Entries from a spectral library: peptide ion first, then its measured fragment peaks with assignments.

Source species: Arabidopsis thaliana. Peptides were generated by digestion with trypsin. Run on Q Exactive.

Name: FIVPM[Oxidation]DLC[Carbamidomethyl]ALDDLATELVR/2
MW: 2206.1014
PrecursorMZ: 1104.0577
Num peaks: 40
153.103 7
169.134 4 int VP-CO
175.119 39 y1
181.097 15
183.149 8
197.128 10 int VP
211.144 9
213.161 8 int IV
233.165 100 a2
245.095 32 int PM[Oxidation]
261.160 64 b2
290.268 9
296.125 32
360.122 77 int PM[Oxidation]D
387.272 9 y3
445.210 15
473.205 28 int PM[Oxidation]DL
516.314 8 y4
617.361 16 y5
688.405 26 y6
801.487 69 y7
892.458 22
892.943 4
893.447 8
916.511 61 y8
924.456 19 y16++
924.945 17
1031.538 69 y9
1077.586 8
1144.620 74 y10
1215.656 75 y11
1358.668 8 y12-NH3
1375.697 90 y12
1405.712 8
1488.770 32 y13
1603.794 40 y14
1605.782 14
1687.853 4
1783.895 62 y16-CH4SO
1847.906 8 y16
Certainty: 99%